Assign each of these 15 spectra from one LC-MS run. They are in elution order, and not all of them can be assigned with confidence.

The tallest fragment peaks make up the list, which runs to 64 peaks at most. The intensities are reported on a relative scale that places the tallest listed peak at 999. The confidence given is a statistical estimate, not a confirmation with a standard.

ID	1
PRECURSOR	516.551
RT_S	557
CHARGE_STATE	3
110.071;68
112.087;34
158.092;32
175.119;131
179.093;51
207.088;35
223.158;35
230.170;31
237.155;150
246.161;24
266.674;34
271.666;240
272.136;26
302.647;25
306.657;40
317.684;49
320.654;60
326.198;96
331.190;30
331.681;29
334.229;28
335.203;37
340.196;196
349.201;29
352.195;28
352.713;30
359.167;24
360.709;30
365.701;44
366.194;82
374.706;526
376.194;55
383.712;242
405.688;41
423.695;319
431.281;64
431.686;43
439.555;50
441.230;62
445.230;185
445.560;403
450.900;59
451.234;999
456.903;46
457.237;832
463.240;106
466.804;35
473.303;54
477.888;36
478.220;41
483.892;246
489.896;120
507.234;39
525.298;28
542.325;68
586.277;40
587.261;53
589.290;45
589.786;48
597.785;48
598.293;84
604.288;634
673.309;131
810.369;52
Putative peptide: [TMT6plex]-SRS[Phospho]HS[Phospho]PMSNR (prob. 0.98)
Fragment annotation: 604.288 = y5, 423.695 = b5-98^2, 483.892 = precursor-98^3, 271.666 = b3-98^2, 340.196 = b4-98^2, 237.155 = b2^2, 175.119 = y1, 673.309 = y6-98, 542.325 = b3-98, 110.071 = imm H, 320.654 = b3^2, 376.194 = y3, 473.303 = b2, 587.261 = y5-17, 810.369 = y7-98, 405.688 = y7-98^2, 586.277 = y5-18, 507.234 = y4, 112.087 = imm R-17, 158.092 = y1-17, 230.170 = cleaved tag, 272.136 = y2-17, 302.647 = y5^2, 359.167 = y3-17

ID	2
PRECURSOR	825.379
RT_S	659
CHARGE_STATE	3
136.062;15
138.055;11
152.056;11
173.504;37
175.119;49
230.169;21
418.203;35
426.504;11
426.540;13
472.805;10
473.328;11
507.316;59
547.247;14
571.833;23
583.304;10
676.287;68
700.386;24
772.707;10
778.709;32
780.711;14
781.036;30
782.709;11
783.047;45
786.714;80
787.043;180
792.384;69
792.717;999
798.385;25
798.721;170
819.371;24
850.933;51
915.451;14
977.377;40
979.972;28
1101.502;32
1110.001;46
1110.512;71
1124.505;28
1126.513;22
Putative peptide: [TMT6plex]-RK[TMT6plex]GSGS[Phospho]EQEGEDEEGGER (prob. 0.85) or [TMT6plex]-RK[TMT6plex]GS[Phospho]GSEQEGEDEEGGER (prob. 0.05)
Fragment annotation (first sequence): 792.717 = precursor-98^3, 676.287 = y6, 507.316 = b6-98^2, 850.933 = b12-98^2, 175.119 = y1, 977.377 = y9, 418.203 = y4, 979.972 = b14-98^2, 819.371 = precursor-18^3, 700.386 = b9-98^2, 571.833 = b7-98^2, 230.169 = cleaved tag, 915.451 = b13-98^2, 547.247 = y5, 472.805 = b5^2

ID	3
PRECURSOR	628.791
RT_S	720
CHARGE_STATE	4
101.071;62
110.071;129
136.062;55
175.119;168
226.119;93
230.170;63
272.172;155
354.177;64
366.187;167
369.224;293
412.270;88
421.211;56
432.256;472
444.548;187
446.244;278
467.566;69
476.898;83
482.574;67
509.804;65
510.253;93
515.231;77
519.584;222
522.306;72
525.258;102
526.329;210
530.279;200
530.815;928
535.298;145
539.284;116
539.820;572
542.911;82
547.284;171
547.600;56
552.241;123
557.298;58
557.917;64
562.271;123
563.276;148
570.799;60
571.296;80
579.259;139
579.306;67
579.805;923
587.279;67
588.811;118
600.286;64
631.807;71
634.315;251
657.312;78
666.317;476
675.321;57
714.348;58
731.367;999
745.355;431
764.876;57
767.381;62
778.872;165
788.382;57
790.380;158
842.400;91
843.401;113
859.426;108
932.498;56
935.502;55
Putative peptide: [TMT6plex]-SEPSDHSRHS[Phospho]PQQPSNGSLR (prob. 0.85)
Fragment annotation: 666.317 = b10-98^2, 432.256 = y4, 745.355 = b5, 446.244 = b2, 175.119 = y1, 778.872 = b12-98^2, 563.276 = b8^2, 110.071 = imm H, 552.241 = b12^3, 631.807 = b9^2, 354.177 = int. PQQ, 230.170 = cleaved tag, 101.071 = imm Q, 421.211 = y8-17^2

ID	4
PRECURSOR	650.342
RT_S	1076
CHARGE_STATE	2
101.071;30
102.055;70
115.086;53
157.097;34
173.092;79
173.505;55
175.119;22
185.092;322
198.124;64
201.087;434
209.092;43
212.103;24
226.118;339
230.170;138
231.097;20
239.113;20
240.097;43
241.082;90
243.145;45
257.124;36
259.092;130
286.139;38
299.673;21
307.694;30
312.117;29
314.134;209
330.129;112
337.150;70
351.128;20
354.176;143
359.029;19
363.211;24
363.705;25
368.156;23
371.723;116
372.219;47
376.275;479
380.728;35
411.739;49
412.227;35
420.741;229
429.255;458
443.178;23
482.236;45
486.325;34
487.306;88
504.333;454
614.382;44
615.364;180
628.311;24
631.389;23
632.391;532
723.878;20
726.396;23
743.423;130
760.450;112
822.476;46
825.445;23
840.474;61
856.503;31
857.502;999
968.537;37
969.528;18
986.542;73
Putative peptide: [Acetyl]-AAEEPQQQK[TMT6plex] (prob. 0.99)
Fragment annotation: 857.502 = y5, 632.391 = y3, 376.275 = y1, 429.255 = y5^2, 504.333 = y2, 201.087 = int. AE, 226.118 = int. PQ, 185.092 = b2, 420.741 = y5-17^2, 314.134 = b3, 615.364 = y3-17, 354.176 = int. PQQ, 230.170 = cleaved tag, 259.092 = int. EE, 743.423 = y4-17, 330.129 = int. AEE, 760.450 = y4, 241.082 = int. EE-18, 487.306 = y2-17, 173.092 = int. AE-28, 986.542 = y6, 102.055 = imm E, 198.124 = int. PQ-28, 840.474 = y5-17, 372.219 = y4-17^2, 482.236 = int. PQQQ, 614.382 = y3-18, 286.139 = a3, 968.537 = y6-18, 257.124 = int. QQ, 380.728 = y4^2, 157.097 = a2, 486.325 = y2-18, 101.071 = imm Q, 312.117 = int. AEE-18, 443.178 = b4, 231.097 = int. EE-28

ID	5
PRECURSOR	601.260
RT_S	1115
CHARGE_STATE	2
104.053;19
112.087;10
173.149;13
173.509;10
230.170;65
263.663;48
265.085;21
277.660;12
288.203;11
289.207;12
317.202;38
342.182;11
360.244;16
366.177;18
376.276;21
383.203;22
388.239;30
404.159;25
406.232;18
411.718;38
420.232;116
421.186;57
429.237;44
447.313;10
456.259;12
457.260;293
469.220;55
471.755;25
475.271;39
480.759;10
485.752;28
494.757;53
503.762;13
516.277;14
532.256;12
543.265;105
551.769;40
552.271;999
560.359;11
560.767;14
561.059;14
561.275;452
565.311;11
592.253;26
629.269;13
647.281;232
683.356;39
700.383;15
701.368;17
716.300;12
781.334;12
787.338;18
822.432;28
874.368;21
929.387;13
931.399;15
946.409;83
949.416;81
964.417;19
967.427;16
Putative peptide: [TMT6plex]-SAS[Phospho]PERMD (prob. 0.99)
Fragment annotation: 552.271 = precursor-98^2, 457.260 = b3-98, 647.281 = y5, 420.232 = b6-98^2, 230.170 = cleaved tag, 421.186 = y3, 469.220 = b6^2, 683.356 = b5-98, 317.202 = b1, 388.239 = b2, 485.752 = b7-98^2, 592.253 = precursor-18^2, 404.159 = y3-17, 383.203 = int. PER, 265.085 = y2, 104.053 = imm M, 787.338 = y7-98, 360.244 = a2, 629.269 = y5-18, 716.300 = y6-98, 781.334 = b5, 289.207 = a1, 112.087 = imm R-17

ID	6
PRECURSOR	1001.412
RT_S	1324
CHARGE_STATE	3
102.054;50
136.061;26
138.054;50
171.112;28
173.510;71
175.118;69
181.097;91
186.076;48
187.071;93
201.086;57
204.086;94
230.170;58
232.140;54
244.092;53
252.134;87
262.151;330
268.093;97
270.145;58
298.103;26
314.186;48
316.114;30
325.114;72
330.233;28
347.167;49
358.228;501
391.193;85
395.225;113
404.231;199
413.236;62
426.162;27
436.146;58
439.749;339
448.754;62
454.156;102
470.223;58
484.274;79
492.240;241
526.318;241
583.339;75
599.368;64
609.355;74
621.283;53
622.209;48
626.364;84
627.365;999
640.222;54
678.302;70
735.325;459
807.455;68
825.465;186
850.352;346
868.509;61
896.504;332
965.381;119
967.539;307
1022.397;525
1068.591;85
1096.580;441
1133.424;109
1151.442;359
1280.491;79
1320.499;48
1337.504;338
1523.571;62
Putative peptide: [TMT6plex]-QPATPTAAESS[Phospho]EGEGEEGDDGGETESR (prob. 0.55) or [TMT6plex]-QPATPTAAES[Phospho]SEGEGEEGDDGGETESR (prob. 0.45)
Fragment annotation (first sequence): 627.365 = b4, 1022.397 = y10, 358.228 = b1, 735.325 = y7, 1096.580 = b9, 1151.442 = y11, 850.352 = y8, 1337.504 = y13, 896.504 = b7, 262.151 = y2, 967.539 = b8, 492.240 = y4, 526.318 = b3, 825.465 = b6, 965.381 = y9, 1133.424 = y11-18, 187.071 = int. EG, 252.134 = int. PAT-18, 391.193 = y3, 1068.591 = a9, 1280.491 = y12, 609.355 = b4-18, 678.302 = y6, 175.118 = y1, 807.455 = b6-18, 599.368 = a4, 1523.571 = y15, 868.509 = a7, 230.170 = cleaved tag, 470.223 = int. PTAAE, 270.145 = int. PAT, 201.086 = int. AE, 621.283 = y5, 244.092 = int. GEG, 102.054 = imm E, 316.114 = int. EGE, 330.233 = a1, 298.103 = int. EGE-18

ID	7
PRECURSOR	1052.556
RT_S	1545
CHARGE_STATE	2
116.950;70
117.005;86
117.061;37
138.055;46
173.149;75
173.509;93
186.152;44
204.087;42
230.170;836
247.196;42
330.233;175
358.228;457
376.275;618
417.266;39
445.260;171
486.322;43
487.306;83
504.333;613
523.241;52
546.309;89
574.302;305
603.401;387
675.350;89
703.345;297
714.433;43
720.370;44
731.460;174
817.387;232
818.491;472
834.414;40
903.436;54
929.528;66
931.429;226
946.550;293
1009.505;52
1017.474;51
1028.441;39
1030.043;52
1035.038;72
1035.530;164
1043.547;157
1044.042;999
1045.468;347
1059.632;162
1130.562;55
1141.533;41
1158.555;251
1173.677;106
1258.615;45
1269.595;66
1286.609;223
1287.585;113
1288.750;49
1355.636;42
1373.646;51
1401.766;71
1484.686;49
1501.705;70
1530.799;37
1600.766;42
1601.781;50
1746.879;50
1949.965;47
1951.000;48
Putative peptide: [TMT6plex]-QSEENNNLQSQVQK[TMT6plex] (prob. 0.99)
Fragment annotation: 1044.042 = precursor-17^2, 230.170 = cleaved tag, 376.275 = y1, 504.333 = y2, 818.491 = y5, 358.228 = b1, 603.401 = y3, 1045.468 = b7, 574.302 = b3, 703.345 = b4, 946.550 = y6, 1158.555 = b8, 817.387 = b5, 931.429 = b6, 1286.609 = b9, 330.233 = a1, 731.460 = y4, 445.260 = b2, 1059.632 = y7, 1043.547 = precursor-18^2, 1173.677 = y8, 675.350 = a4, 546.309 = a3, 487.306 = y2-17, 1401.766 = y10, 1501.705 = b11, 1269.595 = b9-17, 929.528 = y6-17, 1130.562 = a8, 903.436 = a6, 1373.646 = b10, 1017.474 = a7, 1746.879 = y13, 1601.781 = b12 isotope, 1484.686 = b11-17, 1258.615 = a9, 486.322 = y2-18, 714.433 = y4-17, 1355.636 = b10-18, 1600.766 = b12, 1141.533 = b8-17, 1028.441 = b7-17, 417.266 = a2, 1530.799 = y11

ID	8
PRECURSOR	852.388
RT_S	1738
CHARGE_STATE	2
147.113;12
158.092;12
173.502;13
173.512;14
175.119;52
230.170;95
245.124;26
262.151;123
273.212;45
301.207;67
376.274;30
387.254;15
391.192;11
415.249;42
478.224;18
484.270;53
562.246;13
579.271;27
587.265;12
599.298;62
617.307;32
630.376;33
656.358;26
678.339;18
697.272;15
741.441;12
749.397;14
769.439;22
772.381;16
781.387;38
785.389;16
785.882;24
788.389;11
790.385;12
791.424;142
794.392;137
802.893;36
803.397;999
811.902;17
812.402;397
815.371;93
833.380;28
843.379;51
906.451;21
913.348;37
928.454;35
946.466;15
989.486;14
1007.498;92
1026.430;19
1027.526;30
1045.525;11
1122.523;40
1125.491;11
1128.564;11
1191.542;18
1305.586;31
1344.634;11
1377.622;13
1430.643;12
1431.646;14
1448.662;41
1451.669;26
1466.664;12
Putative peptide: [TMT6plex]-ANS[Phospho]DTDLVTSESR (prob. 0.99)
Fragment annotation: 803.397 = precursor-98^2, 791.424 = y7, 262.151 = y2, 230.170 = cleaved tag, 815.371 = b6-98, 1007.498 = y9, 301.207 = b1, 599.298 = b4-98, 484.270 = b3-98, 175.119 = y1, 843.379 = precursor-18^2, 273.212 = a1, 415.249 = b2, 1122.523 = y10, 913.348 = b6, 928.454 = b7-98, 1305.586 = y12-98, 1027.526 = b8-98, 579.271 = y5, 245.124 = y2-17, 906.451 = y8, 1026.430 = b7, 678.339 = y6, 478.224 = y4, 1191.542 = y11-98, 387.254 = a2, 697.272 = b4, 989.486 = y9-18, 562.246 = y5-17, 158.092 = y1-17, 1125.491 = b8, 1344.634 = b11-98, 391.192 = y3, 1128.564 = b9-98

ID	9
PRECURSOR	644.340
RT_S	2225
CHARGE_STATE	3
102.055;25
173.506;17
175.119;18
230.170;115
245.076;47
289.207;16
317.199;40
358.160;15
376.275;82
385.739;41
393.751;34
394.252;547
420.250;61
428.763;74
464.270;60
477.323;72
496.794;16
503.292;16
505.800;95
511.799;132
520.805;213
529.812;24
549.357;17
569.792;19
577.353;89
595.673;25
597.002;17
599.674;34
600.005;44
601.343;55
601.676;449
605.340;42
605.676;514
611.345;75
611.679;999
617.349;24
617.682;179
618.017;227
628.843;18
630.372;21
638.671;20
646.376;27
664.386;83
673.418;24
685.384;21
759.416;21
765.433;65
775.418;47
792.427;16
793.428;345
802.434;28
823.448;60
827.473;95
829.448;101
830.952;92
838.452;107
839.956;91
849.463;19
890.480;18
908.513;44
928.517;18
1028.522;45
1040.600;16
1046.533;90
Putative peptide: [TMT6plex]-SFLSEPSS[Phospho]PGRTK[TMT6plex] (prob. 0.95)
Fragment annotation: 611.679 = precursor-98^3, 394.252 = y5^2, 793.428 = b5, 520.805 = y8-98^2, 230.170 = cleaved tag, 1046.533 = b8-98, 577.353 = b3, 664.386 = b4, 376.275 = y1, 428.763 = y6-98^2, 477.323 = y2, 765.433 = a5, 464.270 = b2, 775.418 = b5-18, 385.739 = y5-17^2, 317.199 = b1, 646.376 = b4-18, 102.055 = imm E, 673.418 = y4-17, 685.384 = y11-98^2, 569.792 = y8^2, 628.843 = y10-98^2, 890.480 = b6, 549.357 = a3, 1040.600 = y8-98, 289.207 = a1

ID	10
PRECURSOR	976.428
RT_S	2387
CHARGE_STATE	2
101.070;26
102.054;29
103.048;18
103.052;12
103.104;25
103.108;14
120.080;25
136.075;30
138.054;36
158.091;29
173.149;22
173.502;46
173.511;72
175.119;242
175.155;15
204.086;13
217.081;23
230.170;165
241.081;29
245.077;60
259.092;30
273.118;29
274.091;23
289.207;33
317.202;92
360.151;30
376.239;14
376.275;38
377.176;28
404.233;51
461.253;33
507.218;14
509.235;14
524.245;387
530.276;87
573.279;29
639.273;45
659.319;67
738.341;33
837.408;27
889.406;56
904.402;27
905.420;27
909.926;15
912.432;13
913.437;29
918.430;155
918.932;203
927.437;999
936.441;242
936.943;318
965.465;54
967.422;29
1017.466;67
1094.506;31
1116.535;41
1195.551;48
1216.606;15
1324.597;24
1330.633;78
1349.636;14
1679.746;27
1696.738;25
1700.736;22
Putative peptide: [TMT6plex]-SSGS[Phospho]ETEQVVDFSDR (prob. 0.99)
Fragment annotation: 927.437 = precursor-98^2, 524.245 = y4, 175.119 = y1, 230.170 = cleaved tag, 317.202 = b1, 530.276 = b4-98, 1330.633 = b11-98, 1017.466 = b8-98, 659.319 = b5-98, 889.406 = b7-98, 965.465 = y8, 404.233 = b2, 1195.551 = y10, 639.273 = y5, 1116.535 = b9-98, 461.253 = b3, 738.341 = y6, 289.207 = a1, 1094.506 = y9, 360.151 = y3-17, 102.054 = imm E, 273.118 = y2-17, 158.091 = y1-17, 967.422 = precursor-18^2, 377.176 = y3, 837.408 = y7, 1679.746 = b14-98, 101.070 = imm Q, 120.080 = imm F, 1324.597 = y11, 376.239 = a2, 507.218 = y4-17

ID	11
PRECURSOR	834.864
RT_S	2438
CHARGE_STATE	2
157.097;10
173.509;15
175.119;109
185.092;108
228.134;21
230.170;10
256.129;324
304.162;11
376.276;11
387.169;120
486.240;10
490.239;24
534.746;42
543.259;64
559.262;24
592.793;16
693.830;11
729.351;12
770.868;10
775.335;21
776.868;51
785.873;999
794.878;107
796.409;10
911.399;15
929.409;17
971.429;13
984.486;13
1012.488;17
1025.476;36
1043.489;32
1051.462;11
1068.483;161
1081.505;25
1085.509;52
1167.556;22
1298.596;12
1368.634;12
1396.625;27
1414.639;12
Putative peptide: [Acetyl]-AAAMVPGRSES[Phospho]WER (prob. 0.98)
Fragment annotation: 785.873 = precursor-98^2, 256.129 = b3, 387.169 = b4, 175.119 = y1, 185.092 = b2, 543.259 = y9-98^2, 1085.509 = y9-98, 1396.625 = b13-98, 1081.505 = b11-98, 490.239 = y3, 559.262 = y4-98, 775.335 = y6-98, 228.134 = a3, 1012.488 = b10, 592.793 = y10-98^2, 984.486 = a10, 729.351 = y13-98^2, 693.830 = y12-98^2, 304.162 = y2, 796.409 = b8, 157.097 = a2, 486.240 = b5

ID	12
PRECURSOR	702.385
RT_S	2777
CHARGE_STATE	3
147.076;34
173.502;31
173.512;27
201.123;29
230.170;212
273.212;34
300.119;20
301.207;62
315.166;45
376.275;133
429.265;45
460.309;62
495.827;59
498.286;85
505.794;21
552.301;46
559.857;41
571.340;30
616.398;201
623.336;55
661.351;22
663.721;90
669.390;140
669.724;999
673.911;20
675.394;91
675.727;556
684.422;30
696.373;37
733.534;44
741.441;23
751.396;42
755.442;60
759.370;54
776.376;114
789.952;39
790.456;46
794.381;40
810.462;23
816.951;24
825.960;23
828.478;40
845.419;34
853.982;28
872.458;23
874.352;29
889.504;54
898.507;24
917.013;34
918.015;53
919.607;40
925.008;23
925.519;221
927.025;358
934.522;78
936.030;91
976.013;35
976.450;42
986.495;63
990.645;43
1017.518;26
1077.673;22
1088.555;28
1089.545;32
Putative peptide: [TMT6plex]-AQS[Phospho]YDIQAWK[TMT6plex]K[TMT6plex] (prob. 0.99)
Fragment annotation: 669.724 = precursor-98^3, 230.170 = cleaved tag, 616.398 = y6^2, 376.275 = y1, 776.376 = b5-98, 498.286 = b3-98, 460.309 = y3^2, 301.207 = b1, 755.442 = y8^2, 495.827 = y4^2, 790.456 = y9-98^2 isotope, 429.265 = b2, 733.534 = y2, 990.645 = y4, 559.857 = y5^2, 919.607 = y3, 789.952 = y9-98^2, 696.373 = precursor-18^3, 273.212 = a1, 874.352 = b5, 853.982 = y10-98^2, 1088.555 = b8-98, 1017.518 = b7-98, 661.351 = b4-98, 673.911 = y7^2

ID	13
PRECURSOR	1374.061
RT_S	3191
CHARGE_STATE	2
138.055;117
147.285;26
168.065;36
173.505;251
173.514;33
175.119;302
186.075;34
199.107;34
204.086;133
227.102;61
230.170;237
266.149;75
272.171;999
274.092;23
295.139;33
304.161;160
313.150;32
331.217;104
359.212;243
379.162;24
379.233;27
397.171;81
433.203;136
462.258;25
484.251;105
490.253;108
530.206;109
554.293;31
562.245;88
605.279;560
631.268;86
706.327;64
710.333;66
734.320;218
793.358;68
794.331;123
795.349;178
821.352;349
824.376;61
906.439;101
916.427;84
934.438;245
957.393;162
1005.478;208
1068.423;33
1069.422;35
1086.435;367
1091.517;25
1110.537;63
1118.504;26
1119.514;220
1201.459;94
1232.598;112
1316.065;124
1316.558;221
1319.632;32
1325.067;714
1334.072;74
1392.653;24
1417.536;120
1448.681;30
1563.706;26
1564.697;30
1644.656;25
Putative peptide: [TMT6plex]-EMDESLANLSEDEYYS[Phospho]EEER (prob. 0.99)
Fragment annotation: 1325.067 = precursor-98^2, 605.279 = b3, 1086.435 = y8-98, 821.352 = b5, 175.119 = y1, 934.438 = b6, 359.212 = b1, 230.170 = cleaved tag, 1119.514 = b8, 734.320 = b4, 1005.478 = b7, 957.393 = y7-98, 304.161 = y2, 433.203 = y3, 794.331 = y6-98, 1417.536 = y11-98, 1232.598 = b9, 490.253 = b2, 331.217 = a1, 906.439 = a6, 1201.459 = y9-98, 562.245 = y4, 631.268 = y5-98, 916.427 = b6-18, 793.358 = a5, 706.327 = a4, 1319.632 = b10, 1564.697 = b12 isotope, 1448.681 = b11, 1563.706 = b12, 462.258 = a2, 1091.517 = a8, 1644.656 = y13-98

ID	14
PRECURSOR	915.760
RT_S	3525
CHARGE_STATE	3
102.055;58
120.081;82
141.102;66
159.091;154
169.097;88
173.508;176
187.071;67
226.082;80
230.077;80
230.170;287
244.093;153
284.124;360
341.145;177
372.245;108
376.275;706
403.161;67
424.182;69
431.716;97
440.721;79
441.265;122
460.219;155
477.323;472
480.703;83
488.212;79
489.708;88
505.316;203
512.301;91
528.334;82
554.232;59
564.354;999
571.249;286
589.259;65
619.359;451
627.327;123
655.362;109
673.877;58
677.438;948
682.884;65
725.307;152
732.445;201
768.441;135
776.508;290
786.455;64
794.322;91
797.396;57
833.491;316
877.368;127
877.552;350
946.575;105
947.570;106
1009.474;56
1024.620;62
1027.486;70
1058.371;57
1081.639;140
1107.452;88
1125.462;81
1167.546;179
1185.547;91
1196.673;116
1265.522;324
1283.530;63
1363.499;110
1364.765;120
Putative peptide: [TMT6plex]-AAS[Phospho]ADS[Phospho]TTEGTPADGFTVLSTK[TMT6plex] (prob. 0.75) or [TMT6plex]-AAS[Phospho]ADST[Phospho]TEGTPADGFTVLSTK[TMT6plex] (prob. 0.10) or [TMT6plex]-AAS[Phospho]ADSTT[Phospho]EGTPADGFTVLSTK[TMT6plex] (prob. 0.10)
Fragment annotation (first sequence): 564.354 = y3, 677.438 = y4, 376.275 = y1, 477.323 = y2, 284.124 = int. PAD, 877.552 = y6, 776.508 = y5, 230.170 = cleaved tag, 341.145 = int. PADG, 244.093 = int. ADG, 725.307 = b5, 1081.639 = y8, 627.327 = b5-98, 441.265 = b3-98, 1364.765 = y11, 1196.673 = y9, 1363.499 = b11-18, 372.245 = b2, 512.301 = b4-98, 794.322 = b6-98, 169.097 = int. PA, 120.081 = imm F, 1125.462 = b9-98, 488.212 = int. PADGF, 187.071 = int. AD, 141.102 = int. PA-28, 589.259 = int. PADGFT, 682.884 = y11^2, 1283.530 = b11-98, 1024.620 = y7, 102.055 = imm E, 673.877 = y11-18^2

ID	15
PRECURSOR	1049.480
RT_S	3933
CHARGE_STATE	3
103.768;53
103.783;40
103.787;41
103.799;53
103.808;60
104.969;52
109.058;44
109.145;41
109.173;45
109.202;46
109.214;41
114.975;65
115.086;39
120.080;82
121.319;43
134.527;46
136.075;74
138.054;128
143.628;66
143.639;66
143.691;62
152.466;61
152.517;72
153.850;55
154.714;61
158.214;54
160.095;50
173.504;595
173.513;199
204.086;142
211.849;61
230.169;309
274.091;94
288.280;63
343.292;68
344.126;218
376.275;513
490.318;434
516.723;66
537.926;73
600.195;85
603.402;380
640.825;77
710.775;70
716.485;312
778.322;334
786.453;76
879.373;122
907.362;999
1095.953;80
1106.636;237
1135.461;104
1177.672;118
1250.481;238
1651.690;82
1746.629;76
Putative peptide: [TMT6plex]-GSC[Carbamidomethyl]EDEPMDSTMDDAVAGDFALINK[TMT6plex] (prob. 0.90)
Fragment annotation: 907.362 = b6, 376.275 = y1, 490.318 = y2, 603.402 = y3, 778.322 = b5, 716.485 = y4, 230.169 = cleaved tag, 1250.481 = b9, 1106.636 = y8, 344.126 = int. PMD, 879.373 = a6, 1177.672 = y9, 1135.461 = b8, 120.080 = imm F

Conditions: Sample origin: Homo sapiens. Experimental condition: material: pituitary tumour tissue; clinical group: non-functioning pituitary tumour; extract: TiO2 phosphopeptide enrichment; tmt channels: non-invasive/non-recurrent (126), invasive (127, 129), recurrent (130); fraction: bRPLC fraction 12. Protease for the digest: trypsin. Measured on LTQ Orbitrap (HCD).